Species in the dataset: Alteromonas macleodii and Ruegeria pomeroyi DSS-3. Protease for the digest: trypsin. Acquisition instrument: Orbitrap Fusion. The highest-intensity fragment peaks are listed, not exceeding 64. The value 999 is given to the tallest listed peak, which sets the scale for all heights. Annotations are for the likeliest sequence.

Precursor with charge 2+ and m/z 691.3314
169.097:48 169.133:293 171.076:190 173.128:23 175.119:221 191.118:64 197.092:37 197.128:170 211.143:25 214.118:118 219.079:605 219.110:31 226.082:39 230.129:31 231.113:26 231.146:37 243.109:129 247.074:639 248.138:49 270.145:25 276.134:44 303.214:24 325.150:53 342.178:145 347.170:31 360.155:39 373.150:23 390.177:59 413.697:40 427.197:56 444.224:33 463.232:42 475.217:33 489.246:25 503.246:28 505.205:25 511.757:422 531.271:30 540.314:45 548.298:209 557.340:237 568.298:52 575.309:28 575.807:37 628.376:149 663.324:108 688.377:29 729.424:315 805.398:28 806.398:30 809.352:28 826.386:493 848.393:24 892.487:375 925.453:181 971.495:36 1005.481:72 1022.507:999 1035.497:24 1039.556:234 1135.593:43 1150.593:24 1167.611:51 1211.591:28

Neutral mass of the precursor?
1380.648 Da, from (m/z − 1.00728) × 2.

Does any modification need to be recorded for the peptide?
None.

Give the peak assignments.
175.119 → y1 +R
303.214 → y2 +K
548.298 → y4 +NM
663.324 → y5 +D
826.386 → y6 +Y
413.697 → y6++
925.453 → y7 +V
463.232 → y7++
1022.507 → y8 +P
511.757 → y8++
1135.593 → y9 +L
568.298 → y9++
247.074 → b2 +DM
360.155 → b3 +L
531.271 → y4-NH3
1005.481 → y8-NH3
503.246 → y8-NH3++
219.079 → a2
169.133 → internal-PV-CO
197.128 → internal-PV
211.143 → internal-LP
475.217 → internal-PVYD

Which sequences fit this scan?
DMLPVYDNMKR [99%]
Another precursor seems to contribute: VNQFYTAPTAIR, 2+, precursor 690.87. Ions: b2 214.118, b3 342.178, b4 489.246, y5 557.340, y6 628.376, y7 729.424, y8 892.487, y9 1039.556, y10 1167.611